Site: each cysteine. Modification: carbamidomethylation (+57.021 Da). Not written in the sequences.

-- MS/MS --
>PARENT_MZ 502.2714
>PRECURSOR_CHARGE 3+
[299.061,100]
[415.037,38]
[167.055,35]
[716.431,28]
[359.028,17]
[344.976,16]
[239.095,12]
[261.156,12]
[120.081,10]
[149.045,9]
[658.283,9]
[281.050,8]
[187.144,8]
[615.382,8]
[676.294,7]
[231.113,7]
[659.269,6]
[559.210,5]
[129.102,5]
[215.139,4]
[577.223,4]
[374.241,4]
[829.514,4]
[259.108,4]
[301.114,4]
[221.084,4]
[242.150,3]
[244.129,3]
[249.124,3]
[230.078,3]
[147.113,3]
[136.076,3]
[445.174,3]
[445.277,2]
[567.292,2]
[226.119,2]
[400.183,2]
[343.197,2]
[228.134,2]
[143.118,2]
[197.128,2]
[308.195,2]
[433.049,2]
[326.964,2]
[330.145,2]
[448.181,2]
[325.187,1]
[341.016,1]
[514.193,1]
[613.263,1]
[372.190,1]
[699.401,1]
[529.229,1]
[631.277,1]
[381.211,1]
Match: EFADNVITIGAINK (99%)
Modifications: none; Chemical formula: C67H109N17O22; Monoisotopic mass: 1503.7933 Da; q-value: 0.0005; Protein: Subtilase family protein (SAMN05444388_101751, A0A1M5H8U8); Position in protein: 406-419; Taxon: Flavobacterium johnsoniae; Neutral mass: 1503.792 Da
Peaks accounted for: 120.081 imm. F; 129.102 y1-H2O; 147.113 y1; 242.150 IGA internal; 244.129 y2-NH3; 249.124 a2; 259.108 b2-H2O; 261.156 y2; 301.114 ADN internal; 308.195 y6++; 330.145 b3-H2O; 343.197 TIGA internal; 374.241 y3; 400.183 ADNV internal; 445.174 b4-H2O; 445.277 y4; 448.181 FADN internal; 559.210 b5-H2O; 577.223 b5; 615.382 y6; 658.283 b6-H2O; 659.269 b6-NH3; 676.294 b6; 699.401 y7-NH3; 716.431 y7; 829.514 y8

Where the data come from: Organism of origin: Flavobacterium johnsoniae. Recorded for this sample: strain: CJ1827 (streptomycin-resistant derivative of ATCC 17061); material: cell lysate; medium: Casitone Yeast Extract (CYE); extract: anti-GFP co-immunoprecipitation after DSSO cross-linking. The peptides come from proteins digested with trypsin. The instrument used was Q Exactive Plus. Fragment peaks have been charge-reduced to 1+ wherever their charge could be determined.